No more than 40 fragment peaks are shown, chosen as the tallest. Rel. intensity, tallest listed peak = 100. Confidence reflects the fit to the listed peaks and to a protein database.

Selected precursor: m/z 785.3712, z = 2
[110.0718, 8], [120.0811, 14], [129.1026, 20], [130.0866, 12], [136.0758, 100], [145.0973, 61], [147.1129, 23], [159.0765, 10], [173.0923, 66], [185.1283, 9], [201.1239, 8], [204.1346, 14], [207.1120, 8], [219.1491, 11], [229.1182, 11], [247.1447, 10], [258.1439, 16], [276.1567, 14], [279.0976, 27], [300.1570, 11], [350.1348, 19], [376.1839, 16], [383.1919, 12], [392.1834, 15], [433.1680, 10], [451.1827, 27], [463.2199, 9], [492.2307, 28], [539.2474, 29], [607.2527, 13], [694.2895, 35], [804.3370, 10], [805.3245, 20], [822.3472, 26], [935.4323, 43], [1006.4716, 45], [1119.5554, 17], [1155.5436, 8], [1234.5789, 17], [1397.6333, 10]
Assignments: y1 147.11; y2 276.16; y4 492.23; y5 607.25; y6 694.29; y7 822.35; y8 935.43; y9 1006.47; y10 1119.56; y11 1234.58; y12 1397.63; b2 173.09; b4 451.18; y1-H2O 129.10; y1-NH3 130.09; y2-H2O 258.14; y7-H2O 804.34; y7-NH3 805.32; b4-H2O 433.17; a2 145.10; int LA 185.13; int DL-CO 201.12; int DL 229.12; int YD 279.10; int DLA 300.16; int AYD 350.13; int YDL 392.18; int AYDL 463.22; imm(Y) 136.08
ID: TAYDLALQSDSEEK
Confidence: 99%
Formula: C66H104N16O28
Precursor error: +4.6 ppm
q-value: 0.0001
From protein: Probable coatomer subunit beta' (copb-2, Q20168)
Species: Caenorhabditis elegans
Stretches of unproven order: T1-A2, S11-E12

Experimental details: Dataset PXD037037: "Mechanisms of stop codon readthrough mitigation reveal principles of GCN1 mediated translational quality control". Organisms in this study: Caenorhabditis elegans and Homo sapiens. Protease for the digest: trypsin. Instrument: Q Exactive HF; fragmentation: HCD.